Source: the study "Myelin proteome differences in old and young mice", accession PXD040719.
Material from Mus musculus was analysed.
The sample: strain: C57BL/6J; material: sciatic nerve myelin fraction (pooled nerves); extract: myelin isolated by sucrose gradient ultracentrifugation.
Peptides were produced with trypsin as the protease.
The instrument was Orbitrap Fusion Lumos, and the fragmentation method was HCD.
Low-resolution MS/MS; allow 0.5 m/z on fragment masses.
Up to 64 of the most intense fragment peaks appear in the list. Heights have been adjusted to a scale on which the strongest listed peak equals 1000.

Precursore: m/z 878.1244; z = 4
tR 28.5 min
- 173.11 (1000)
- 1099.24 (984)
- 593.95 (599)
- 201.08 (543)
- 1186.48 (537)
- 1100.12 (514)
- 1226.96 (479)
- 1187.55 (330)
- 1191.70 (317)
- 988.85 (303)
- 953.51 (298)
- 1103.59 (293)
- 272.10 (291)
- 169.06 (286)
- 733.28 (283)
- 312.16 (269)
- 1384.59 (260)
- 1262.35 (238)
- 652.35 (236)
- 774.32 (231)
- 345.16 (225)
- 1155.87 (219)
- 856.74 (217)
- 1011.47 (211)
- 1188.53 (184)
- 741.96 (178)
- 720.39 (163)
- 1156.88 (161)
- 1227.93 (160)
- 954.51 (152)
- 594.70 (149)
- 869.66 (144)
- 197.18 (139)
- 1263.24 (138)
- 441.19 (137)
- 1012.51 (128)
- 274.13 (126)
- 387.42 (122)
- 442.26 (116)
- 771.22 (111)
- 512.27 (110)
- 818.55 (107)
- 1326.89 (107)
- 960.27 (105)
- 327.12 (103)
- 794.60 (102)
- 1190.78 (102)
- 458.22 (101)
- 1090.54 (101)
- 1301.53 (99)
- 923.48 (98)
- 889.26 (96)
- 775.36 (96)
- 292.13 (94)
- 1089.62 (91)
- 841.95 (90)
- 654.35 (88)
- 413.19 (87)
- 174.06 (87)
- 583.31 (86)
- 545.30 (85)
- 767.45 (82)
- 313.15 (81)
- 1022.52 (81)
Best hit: TVATGDPVDEAAALPGHPQDTYDPEADHECCER
Chance of being right: 0.90
Elemental formula: C145H217N41O57S2
Precursor mass error: -2.8 ppm
Cleavages seen: 6 of 32
Protein match: Potassium voltage-gated channel subfamily A member 2 (Kcna2, P63141)
Protein's organism: Mus musculus
Precursor neutral mass: 3508.468 Da
Residues whose order the peaks leave open: T1-V2, T4-D6, P7-A12, A13-T21, D23-R33
Fragment matches:
a2+ 173.11
b2+ 201.08
b3+ 272.10
b6+ 545.30
y11++ 652.35
b21++ 1022.52
y21++ 1191.70